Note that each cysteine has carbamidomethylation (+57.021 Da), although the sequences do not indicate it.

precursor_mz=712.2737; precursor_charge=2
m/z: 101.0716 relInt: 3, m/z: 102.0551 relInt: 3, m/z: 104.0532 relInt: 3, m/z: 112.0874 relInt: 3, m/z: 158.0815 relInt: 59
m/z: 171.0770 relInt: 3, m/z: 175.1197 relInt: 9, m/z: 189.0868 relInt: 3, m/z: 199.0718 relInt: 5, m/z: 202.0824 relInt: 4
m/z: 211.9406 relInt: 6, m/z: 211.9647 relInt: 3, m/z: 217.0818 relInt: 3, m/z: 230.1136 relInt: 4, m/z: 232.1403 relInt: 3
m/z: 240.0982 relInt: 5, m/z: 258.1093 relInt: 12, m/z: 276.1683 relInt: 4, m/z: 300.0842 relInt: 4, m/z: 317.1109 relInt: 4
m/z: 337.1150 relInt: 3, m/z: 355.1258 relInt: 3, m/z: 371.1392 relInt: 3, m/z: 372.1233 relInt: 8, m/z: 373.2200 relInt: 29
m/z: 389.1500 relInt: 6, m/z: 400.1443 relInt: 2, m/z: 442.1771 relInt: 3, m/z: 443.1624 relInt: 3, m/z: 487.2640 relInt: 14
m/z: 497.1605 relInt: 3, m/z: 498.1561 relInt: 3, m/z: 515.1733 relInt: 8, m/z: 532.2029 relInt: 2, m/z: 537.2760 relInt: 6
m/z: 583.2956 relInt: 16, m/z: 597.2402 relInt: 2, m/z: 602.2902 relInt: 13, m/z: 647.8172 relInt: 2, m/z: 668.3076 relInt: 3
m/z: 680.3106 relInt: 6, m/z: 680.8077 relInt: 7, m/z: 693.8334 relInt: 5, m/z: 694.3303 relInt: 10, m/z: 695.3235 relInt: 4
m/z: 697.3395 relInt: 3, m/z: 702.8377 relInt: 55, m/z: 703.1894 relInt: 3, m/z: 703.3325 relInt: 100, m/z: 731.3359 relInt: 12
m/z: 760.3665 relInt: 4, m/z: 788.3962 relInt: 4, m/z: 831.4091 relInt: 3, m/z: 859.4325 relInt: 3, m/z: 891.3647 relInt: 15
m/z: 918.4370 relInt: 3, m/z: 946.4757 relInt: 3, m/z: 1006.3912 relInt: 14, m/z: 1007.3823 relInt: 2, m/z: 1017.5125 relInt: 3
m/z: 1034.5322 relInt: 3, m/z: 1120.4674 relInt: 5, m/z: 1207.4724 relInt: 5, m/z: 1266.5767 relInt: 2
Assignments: 175.1197 y1 +R, 276.1683 y2 +T, 373.2200 y3 +P, 487.2640 y4 +N, 602.2902 y5 +D, 731.3359 y6 +E, 891.3647 y7 +C, 1006.3912 y8 +D, 1207.4724 y10 +SN, 217.0818 b2 +ES, 199.0718 b2-H2O, 400.1443 b4-H2O, 515.1733 b5-H2O, 102.0551 a1, 189.0868 a2, 317.1109 int. SND, 112.0874 imm(R-NH3)
Proposed sequence: ESSNDCEDNPTR (prob. 0.99)
Monoisotopic mass: 1422.5318 Da
Intensity explained: 27%
Backbone bonds with an ion: 9 of 11
Protein match: Probable ATP-dependent RNA helicase DDX4 (DDX4, Q9NQI0)
Species: Homo sapiens
Observed mass: 1422.533 Da
Order not shown by the fragments: E1-S2, S3-N4

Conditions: Organism of origin: Homo sapiens. The digestion used trypsin. Fragment spectra were generated by HCD and measured on LTQ Orbitrap Elite.